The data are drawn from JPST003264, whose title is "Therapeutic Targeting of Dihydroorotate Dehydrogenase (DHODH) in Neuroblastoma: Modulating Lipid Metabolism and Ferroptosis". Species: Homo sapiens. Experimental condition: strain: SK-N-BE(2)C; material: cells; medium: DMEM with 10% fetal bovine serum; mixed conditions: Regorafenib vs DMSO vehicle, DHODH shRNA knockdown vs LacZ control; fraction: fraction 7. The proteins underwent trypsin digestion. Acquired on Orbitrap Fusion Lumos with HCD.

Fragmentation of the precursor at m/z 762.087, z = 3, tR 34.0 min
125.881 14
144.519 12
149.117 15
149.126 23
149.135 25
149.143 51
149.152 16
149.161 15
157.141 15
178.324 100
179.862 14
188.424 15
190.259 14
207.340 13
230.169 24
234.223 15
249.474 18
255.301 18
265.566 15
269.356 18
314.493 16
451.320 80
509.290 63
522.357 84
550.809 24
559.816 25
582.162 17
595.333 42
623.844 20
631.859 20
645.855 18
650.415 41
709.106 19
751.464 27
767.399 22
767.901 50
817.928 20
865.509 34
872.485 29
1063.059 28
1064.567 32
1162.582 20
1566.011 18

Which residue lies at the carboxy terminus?
Lysine, K.

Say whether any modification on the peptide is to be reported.
Yes, the peptide is modified: a TMTpro tag on the N-terminus and a TMTpro tag on K15.

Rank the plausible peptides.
{"(+304.21)-RNNSLQTATENTQAK(+304.21)": "99%"}

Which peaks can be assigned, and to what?
451.320 -> y1 | 509.290 -> b6^2+ | 522.357 -> y2 | 550.809 -> b7-18^2+ | 559.816 -> b7^2+ | 595.333 -> b8^2+ | 645.855 -> b9^2+ | 650.415 -> y3 | 751.464 -> y4 | 767.399 -> b11^2+ | 817.928 -> b12^2+ | 865.509 -> y5 | 872.485 -> b5-17